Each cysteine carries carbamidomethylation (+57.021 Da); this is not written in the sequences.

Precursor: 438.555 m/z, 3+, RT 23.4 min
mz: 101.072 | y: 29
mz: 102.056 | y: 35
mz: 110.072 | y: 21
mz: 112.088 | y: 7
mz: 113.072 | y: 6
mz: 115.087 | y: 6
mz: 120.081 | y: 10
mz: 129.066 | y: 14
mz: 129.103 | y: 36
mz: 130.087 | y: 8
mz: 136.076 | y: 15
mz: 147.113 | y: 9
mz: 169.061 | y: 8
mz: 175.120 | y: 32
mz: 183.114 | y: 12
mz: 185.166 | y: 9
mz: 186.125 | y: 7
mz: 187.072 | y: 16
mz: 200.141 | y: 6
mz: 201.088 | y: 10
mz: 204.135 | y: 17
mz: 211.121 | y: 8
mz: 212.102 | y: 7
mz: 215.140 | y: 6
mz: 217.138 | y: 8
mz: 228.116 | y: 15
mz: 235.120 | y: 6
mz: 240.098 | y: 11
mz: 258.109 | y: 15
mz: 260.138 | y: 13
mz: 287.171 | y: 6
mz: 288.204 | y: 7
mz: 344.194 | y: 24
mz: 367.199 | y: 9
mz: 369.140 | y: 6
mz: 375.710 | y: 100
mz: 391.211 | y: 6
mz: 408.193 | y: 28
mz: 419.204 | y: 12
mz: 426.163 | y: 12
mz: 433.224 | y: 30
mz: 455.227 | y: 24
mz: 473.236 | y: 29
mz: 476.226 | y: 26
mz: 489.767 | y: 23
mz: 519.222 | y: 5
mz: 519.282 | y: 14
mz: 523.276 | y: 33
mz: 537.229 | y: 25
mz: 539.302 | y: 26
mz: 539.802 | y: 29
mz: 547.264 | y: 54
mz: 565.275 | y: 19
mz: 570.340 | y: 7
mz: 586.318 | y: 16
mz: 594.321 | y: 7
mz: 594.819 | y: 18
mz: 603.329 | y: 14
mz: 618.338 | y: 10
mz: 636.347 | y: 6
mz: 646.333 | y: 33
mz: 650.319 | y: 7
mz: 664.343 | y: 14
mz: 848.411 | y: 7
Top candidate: EGIHGAVLEGM(ox)GK (99%)
Modified residues: oxidation on M11
Formula: C55H92N16O19S
Bonds covered: 6 of 12
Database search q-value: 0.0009
Taxon: Gibberella zeae
Order not fixed by the main ion series: E1-G2, I3-A6, L8-E9, G10-M11
Ions assigned:
mz: 101.072 | y: 29 | ann: ?
mz: 102.056 | y: 35 | ann: a1
mz: 110.072 | y: 21 | ann: Imm-H
mz: 112.088 | y: 7 | ann: ?
mz: 113.072 | y: 6 | ann: ?
mz: 115.087 | y: 6 | ann: ?
mz: 120.081 | y: 10 | ann: ?
mz: 129.066 | y: 14 | ann: ?
mz: 129.103 | y: 36 | ann: y1-H2O
mz: 130.087 | y: 8 | ann: y1-NH3
mz: 136.076 | y: 15 | ann: ?
mz: 147.113 | y: 9 | ann: y1
mz: 169.061 | y: 8 | ann: b2-H2O
mz: 175.120 | y: 32 | ann: ?
mz: 183.114 | y: 12 | ann: ?
mz: 185.166 | y: 9 | ann: ?
mz: 186.125 | y: 7 | ann: y2-H2O
mz: 187.072 | y: 16 | ann: b2
mz: 200.141 | y: 6 | ann: ?
mz: 201.088 | y: 10 | ann: ?
mz: 204.135 | y: 17 | ann: y2
mz: 211.121 | y: 8 | ann: ?
mz: 212.102 | y: 7 | ann: ?
mz: 215.140 | y: 6 | ann: ?
mz: 217.138 | y: 8 | ann: ?
mz: 228.116 | y: 15 | ann: ?
mz: 235.120 | y: 6 | ann: ?
mz: 240.098 | y: 11 | ann: ?
mz: 258.109 | y: 15 | ann: ?
mz: 260.138 | y: 13 | ann: ?
mz: 287.171 | y: 6 | ann: y3-CH4SO
mz: 288.204 | y: 7 | ann: ?
mz: 344.194 | y: 24 | ann: y4-CH4SO
mz: 367.199 | y: 9 | ann: ?
mz: 369.140 | y: 6 | ann: ?
mz: 375.710 | y: 100 | ann: ?
mz: 391.211 | y: 6 | ann: ?
mz: 408.193 | y: 28 | ann: y4
mz: 419.204 | y: 12 | ann: b4-H2O
mz: 426.163 | y: 12 | ann: ?
mz: 433.224 | y: 30 | ann: ?
mz: 455.227 | y: 24 | ann: ?
mz: 473.236 | y: 29 | ann: y5-CH4SO
mz: 476.226 | y: 26 | ann: b5-H2O
mz: 489.767 | y: 23 | ann: ?
mz: 519.222 | y: 5 | ann: y5-H2O
mz: 519.282 | y: 14 | ann: ?
mz: 523.276 | y: 33 | ann: ?
mz: 537.229 | y: 25 | ann: ?
mz: 539.302 | y: 26 | ann: ?
mz: 539.802 | y: 29 | ann: ?
mz: 547.264 | y: 54 | ann: b6-H2O
mz: 565.275 | y: 19 | ann: b6
mz: 570.340 | y: 7 | ann: ?
mz: 586.318 | y: 16 | ann: y6-CH4SO
mz: 594.321 | y: 7 | ann: ?
mz: 594.819 | y: 18 | ann: ?
mz: 603.329 | y: 14 | ann: ?
mz: 618.338 | y: 10 | ann: ?
mz: 636.347 | y: 6 | ann: a7
mz: 646.333 | y: 33 | ann: b7-H2O
mz: 650.319 | y: 7 | ann: y6
mz: 664.343 | y: 14 | ann: b7
mz: 848.411 | y: 7 | ann: ?

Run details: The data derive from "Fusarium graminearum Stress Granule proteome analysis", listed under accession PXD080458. The sample derives from Fusarium graminearum. Conditions of this sample: extract: stress granule-enriched fraction. Protein cleavage by trypsin. Instrument of acquisition: Q Exactive.